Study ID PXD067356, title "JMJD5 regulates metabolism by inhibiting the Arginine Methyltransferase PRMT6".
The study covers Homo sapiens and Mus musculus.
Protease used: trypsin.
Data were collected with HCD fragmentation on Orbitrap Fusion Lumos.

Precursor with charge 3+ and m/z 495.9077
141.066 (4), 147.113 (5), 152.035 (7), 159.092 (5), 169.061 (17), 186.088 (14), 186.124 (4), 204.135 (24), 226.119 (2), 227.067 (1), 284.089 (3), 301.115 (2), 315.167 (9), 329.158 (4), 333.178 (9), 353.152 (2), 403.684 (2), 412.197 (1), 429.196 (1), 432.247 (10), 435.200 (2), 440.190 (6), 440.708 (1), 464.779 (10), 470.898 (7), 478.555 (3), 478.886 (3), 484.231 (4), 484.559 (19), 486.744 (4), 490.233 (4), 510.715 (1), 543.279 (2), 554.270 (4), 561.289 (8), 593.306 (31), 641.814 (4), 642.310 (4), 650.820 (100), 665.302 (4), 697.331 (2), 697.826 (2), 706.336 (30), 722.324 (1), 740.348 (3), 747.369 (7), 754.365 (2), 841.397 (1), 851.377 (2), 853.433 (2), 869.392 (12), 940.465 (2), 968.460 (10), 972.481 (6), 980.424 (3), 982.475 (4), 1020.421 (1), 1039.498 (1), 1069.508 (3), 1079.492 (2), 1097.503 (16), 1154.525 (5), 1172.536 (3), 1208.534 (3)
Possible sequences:
1) GQDGRPQWEVEGK - 99%
Modifications: none | Elemental formula: C63H96N20O22 | Theoretical neutral mass: 1484.7008 Da | Source protein: Nuclear factor of activated T-cells, cytoplasmic 3 (NFATC3, Q12968) | Position in protein: 637-649 | Precursor neutral mass: 1484.701 Da | Stretches of unproven order: G1-Q2, G4-R5, P6-Q7
Matched peaks: 650.820 y11^2+, 593.306 y10^2+, 706.336 y12-NH3^2+, 204.135 y2, 169.061 b2-NH3, 186.088 b2, 432.247 y4, 333.178 y3, 315.167 y3-H2O, 561.289 y5, 747.369 y6, 972.481 y8, 147.113 y1, 159.092 immonium W, 490.233 prec-NH3^3+, 642.310 y11-NH3^2+, 486.744 y8^2+, 186.124 y2-H2O, 641.814 y11-H2O^2+, 329.158 DGR internal, 284.089 b3-NH3, 543.279 y5-H2O, 226.119 PQ internal, 301.115 b3, 412.197 PQW internal, 722.324 b7-NH3